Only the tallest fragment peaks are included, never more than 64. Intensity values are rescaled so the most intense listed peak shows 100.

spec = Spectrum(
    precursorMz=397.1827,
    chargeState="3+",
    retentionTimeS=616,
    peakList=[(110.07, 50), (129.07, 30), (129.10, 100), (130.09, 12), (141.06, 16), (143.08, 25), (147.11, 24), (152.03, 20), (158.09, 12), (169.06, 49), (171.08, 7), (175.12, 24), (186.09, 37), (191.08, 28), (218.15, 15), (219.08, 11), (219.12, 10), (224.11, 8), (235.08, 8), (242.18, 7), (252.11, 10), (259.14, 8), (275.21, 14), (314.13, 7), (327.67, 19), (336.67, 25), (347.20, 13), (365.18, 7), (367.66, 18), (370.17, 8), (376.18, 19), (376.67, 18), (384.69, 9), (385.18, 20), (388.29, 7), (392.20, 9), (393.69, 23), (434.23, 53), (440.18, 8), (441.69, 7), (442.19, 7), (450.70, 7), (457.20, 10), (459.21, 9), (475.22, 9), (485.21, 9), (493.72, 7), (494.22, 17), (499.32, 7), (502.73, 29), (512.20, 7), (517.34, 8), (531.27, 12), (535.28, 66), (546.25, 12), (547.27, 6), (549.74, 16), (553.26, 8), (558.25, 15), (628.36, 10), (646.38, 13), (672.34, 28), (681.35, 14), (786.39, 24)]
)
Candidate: GQSMNHTSATR
Confidence in the match: 99%
Chemical formula: C45H76N18O18S
Theoretical neutral mass: 1188.5306 Da
Error: -3.6 ppm
Explained intensity: 52%
Bonds covered: 8 of 10
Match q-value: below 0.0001
Protein: rRNA N(6)-adenosine-methyltransferase ZCCHC4 (ZCCHC4, Q9H5U6)
Residues: 489-499
Organism: Homo sapiens
Neutral mass: 1188.526 Da
Order taken from the database: G1-Q2, A9-T10
Labelled peaks: y_5 at 535.28, y_4 at 434.23, imm. H at 110.07, b_2-NH3 at 169.06, b_2 at 186.09, y_9^2 at 502.73, int SM-CO at 191.08, y_6 at 672.34, y_6^2 at 336.67, y_1 at 175.12, y_7 at 786.39, y_7^2 at 393.69, y_7-NH3^2 at 385.18, y_6-H2O^2 at 327.67, y_9-NH3^2 at 494.22, y_10-NH3^2 at 558.25, y_3 at 347.20, a_2 at 158.09, int SM at 219.08, int NH at 252.11, y_7-H2O^2 at 384.69, y_8^2 at 459.21, y_2-NH3 at 259.14, int NH-CO at 224.11, y_9-H2O^2 at 493.72, y_8-NH3^2 at 450.70

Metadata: Species of origin: Homo sapiens. The study looks for interaction partners that may mediate oncogenesis driven by the FGFR3-TACC3 fusion in lung cancer. FLAG immunoprecipitates from A549 cells expressing FGFR3 or one of two FGFR3-TACC3 fusion variants (FTS, FTL) were analysed by label-free quantitative proteomics. The sample: strain: A549; material: cell lysate immunoprecipitate; genotype: FGFR3 overexpression; extract: anti-FLAG immunoprecipitation. The peptides result from digestion with trypsin. Fragmentation by HCD; spectra measured on Orbitrap Exploris 480.